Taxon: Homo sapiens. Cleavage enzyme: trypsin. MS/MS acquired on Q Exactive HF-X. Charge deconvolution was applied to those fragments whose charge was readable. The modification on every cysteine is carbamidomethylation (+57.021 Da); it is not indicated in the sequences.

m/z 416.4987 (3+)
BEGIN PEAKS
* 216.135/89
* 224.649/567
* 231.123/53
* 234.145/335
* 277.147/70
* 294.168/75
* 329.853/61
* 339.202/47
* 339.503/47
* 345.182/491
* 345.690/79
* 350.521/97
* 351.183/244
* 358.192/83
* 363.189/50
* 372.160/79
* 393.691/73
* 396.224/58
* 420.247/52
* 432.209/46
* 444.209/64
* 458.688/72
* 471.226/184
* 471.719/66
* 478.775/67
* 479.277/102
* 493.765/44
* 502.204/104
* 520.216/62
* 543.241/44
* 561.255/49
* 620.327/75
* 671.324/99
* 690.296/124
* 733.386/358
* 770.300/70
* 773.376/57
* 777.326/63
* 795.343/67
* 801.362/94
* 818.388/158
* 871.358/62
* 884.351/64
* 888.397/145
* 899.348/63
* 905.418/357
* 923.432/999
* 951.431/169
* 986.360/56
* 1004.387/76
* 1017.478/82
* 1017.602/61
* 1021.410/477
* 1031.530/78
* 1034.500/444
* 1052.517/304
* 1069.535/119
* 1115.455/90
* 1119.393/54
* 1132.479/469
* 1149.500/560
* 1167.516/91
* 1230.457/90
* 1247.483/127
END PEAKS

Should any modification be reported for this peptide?
Yes, the peptide has phosphorylation on S4 and phosphorylation on S6.

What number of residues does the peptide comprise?
The peptide is 9 residues long.

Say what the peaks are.
234.145 is y2; 363.189 is y3; 1119.393 is y8; 216.135 is y2-H2O; 345.182 is y3-H2O; 432.209 is y4-H3PO4; 561.255 is y5-H3PO4; 884.351 is y7-H3PO4; 1021.410 is y8-H3PO4; 620.327 is b5-H3PO4; 458.688 is b7-H3PO4^2; 502.204 is b8-H3PO4^2; 1247.483 is precursor

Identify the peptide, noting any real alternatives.
KHRS[Phospho]ES[Phospho]ESK - secure, 99%

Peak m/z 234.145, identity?
What appears at m/z 234.145 is y2, namely the last 2 residues (SK), charge 1+.

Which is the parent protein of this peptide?
Serine/arginine repetitive matrix protein 2 (SRRM2, Q9UQ35), residues 217 to 225.

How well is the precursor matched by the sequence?
m/z calculated: 416.4988. Resulting error: -0.1 ppm.